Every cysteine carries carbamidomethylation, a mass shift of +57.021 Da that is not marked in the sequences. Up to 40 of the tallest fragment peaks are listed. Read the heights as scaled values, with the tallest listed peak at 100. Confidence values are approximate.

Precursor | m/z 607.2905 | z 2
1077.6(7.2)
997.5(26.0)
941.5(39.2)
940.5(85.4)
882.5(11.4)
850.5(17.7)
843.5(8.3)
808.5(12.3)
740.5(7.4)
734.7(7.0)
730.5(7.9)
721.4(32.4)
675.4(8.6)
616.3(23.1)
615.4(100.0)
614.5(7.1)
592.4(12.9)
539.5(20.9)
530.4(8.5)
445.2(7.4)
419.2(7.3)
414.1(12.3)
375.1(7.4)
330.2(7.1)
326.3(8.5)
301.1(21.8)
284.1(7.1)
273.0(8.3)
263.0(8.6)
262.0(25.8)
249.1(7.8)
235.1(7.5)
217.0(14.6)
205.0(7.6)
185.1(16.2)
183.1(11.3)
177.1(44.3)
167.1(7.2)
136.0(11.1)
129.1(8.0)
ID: TDFEEFFLR(+10)
How sure: high
Also possible: none in contention
PTMs: a heavy SILAC label on R9
Share of listed intensity explained: 19%
Bonds covered: 6 of 8
Protein: Ubiquinol-cytochrome c reductase complex assembly factor 1 (UQCC1, Q9NVA1)
Location: 128-136
Peak assignments:
167.1 → y1-H2O
185.1 → y1
217.0 → b2
445.2 → y3
592.4 → y4
721.4 → y5
850.5 → y6
997.5 → y7

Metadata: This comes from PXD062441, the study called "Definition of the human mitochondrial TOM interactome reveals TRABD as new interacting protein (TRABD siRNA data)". Sampled organism(s): Homo sapiens. Digestion enzyme: trypsin. MS/MS on Orbitrap Ascend, fragmentation by HCD. The fragment scans are low resolution (about ±0.5 m/z).